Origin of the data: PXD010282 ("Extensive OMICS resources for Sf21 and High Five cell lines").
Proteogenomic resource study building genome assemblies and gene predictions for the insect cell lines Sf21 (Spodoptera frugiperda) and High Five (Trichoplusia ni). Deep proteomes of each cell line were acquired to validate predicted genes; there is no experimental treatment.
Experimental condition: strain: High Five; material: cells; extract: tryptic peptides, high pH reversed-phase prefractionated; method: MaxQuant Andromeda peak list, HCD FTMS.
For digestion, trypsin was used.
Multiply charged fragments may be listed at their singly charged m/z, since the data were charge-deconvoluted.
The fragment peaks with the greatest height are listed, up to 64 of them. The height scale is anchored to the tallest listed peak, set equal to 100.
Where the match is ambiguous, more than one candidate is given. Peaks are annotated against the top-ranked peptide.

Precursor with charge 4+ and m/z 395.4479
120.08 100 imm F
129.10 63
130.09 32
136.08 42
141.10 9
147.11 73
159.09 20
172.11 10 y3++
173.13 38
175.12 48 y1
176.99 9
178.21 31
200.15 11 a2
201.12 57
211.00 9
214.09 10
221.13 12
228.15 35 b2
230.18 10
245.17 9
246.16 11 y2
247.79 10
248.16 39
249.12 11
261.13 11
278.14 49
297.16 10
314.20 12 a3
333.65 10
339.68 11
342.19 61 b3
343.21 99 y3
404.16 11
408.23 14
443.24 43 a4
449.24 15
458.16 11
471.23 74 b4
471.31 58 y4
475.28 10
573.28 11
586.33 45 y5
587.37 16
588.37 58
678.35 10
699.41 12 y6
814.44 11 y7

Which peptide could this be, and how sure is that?
RANEFM[+15.9949]DLDKPAR
Confidence: 99%

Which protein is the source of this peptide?
Eukaryotic translation initiation factor 3 subunit A (LOC118274470, A0A9R0DT39, Spodoptera frugiperda), residues 14 to 26 (other genes whose proteins hold it: 2).

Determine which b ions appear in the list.
b2, b3 and b4.

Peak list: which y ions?
y1, y2, y3, y4, y5, y6 and y7.